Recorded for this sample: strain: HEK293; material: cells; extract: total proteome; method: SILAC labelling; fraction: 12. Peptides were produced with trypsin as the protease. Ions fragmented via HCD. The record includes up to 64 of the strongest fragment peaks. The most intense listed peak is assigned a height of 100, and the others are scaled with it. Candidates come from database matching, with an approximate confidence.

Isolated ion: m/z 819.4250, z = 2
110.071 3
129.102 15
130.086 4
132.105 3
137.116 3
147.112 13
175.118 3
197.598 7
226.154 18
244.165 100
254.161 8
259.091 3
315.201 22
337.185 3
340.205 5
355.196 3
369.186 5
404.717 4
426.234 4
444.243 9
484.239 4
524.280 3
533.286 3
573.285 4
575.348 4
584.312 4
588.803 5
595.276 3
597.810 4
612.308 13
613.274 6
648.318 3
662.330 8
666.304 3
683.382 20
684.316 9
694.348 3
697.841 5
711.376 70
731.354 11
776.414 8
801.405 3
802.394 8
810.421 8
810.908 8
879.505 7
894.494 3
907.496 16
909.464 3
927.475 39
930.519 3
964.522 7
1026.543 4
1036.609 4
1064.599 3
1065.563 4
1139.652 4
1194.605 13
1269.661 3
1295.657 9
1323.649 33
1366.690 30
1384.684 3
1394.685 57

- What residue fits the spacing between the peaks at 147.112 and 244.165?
  That is a gap of 97.053, so it matches proline (P) (residue mass 97.053).

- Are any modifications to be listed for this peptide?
  Modifications to report: none.

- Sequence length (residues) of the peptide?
  Length: 16 residues.

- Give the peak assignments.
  {"y1": 147.112, "y2": 244.165, "y3": 315.201, "y4": 444.243, "y5": 573.285, "y7": 731.354, "y9": 927.475, "y10": 1026.543, "y13": 1269.661, "y14": 1384.684, "b2": 254.161, "b3": 369.186, "b6": 612.308, "b7": 711.376, "b8^2+": 404.717, "b9": 907.496, "b10": 964.522, "b11": 1065.563, "b11^2+": 533.286, "b12": 1194.605, "b12^2+": 597.810, "b13": 1323.649, "b13^2+": 662.330, "b14": 1394.685, "b14^2+": 697.841, "y1-H2O": 129.102, "y1-NH3": 130.086, "y2-H2O": 226.154, "y4-H2O": 426.234, "y9-H2O": 909.464, "y14-H2O": 1366.690, "b6-NH3": 595.276, "b7-NH3": 694.348, "b11-H2O^2+": 524.280, "b12-H2O^2+": 588.803, "a6": 584.312, "a7": 683.382, "a9": 879.505, "a13": 1295.657, "parent-H2O^2+": 810.421, "parent-NH3^2+": 810.908, "int. EE": 259.091, "int. PVGT": 355.196, "int. PVGTE": 484.239}

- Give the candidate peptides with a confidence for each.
  1) PRDSGVVPVGTEEAPK 0.99